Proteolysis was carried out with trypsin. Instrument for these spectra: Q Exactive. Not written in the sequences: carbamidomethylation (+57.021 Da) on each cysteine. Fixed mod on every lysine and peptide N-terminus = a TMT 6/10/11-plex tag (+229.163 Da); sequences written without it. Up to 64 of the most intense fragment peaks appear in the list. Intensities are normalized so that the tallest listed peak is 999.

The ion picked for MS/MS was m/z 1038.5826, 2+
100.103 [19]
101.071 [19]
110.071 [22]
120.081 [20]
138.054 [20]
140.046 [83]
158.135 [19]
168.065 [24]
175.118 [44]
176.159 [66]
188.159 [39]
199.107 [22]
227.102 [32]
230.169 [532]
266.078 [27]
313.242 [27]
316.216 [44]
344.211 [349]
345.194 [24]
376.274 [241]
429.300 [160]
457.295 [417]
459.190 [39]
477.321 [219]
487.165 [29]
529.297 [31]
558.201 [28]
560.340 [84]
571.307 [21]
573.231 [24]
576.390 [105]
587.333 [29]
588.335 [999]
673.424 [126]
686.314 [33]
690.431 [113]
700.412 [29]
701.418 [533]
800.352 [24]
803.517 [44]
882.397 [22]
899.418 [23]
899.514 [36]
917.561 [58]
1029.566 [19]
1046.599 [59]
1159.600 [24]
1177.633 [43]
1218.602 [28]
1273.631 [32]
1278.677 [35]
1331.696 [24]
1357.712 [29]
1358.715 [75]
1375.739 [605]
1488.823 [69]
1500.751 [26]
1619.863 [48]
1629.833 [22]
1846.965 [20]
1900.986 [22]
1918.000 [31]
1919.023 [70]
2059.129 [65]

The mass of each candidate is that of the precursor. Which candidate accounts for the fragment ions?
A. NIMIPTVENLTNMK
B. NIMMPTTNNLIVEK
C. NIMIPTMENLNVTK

Answer: C
How many b and y ions does each candidate match? 11 for A, 6 for B and 19 for C.

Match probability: 0.99
Fragment assignments:
- 199.107: internal PT
- 230.169: whole tag
- 316.216: a1
- 344.211: b1
- 376.274: y1
- 429.300: a2
- 457.295: b2
- 459.190: internal PTME
- 477.321: y2
- 560.340: a3
- 571.307: b3-NH3
- 573.231: internal PTMEN
- 576.390: y3
- 588.335: b3
- 673.424: a4
- 686.314: internal PTMENL
- 690.431: y4
- 701.418: b4
- 803.517: y5
- 899.514: b6
- 917.561: y6
- 1029.566: p-H2O^2
- 1046.599: y7
- 1159.600: b8
- 1177.633: y8
- 1273.631: b9
- 1278.677: y9
- 1358.715: y10-NH3
- 1375.739: y10
- 1488.823: y11
- 1619.863: y12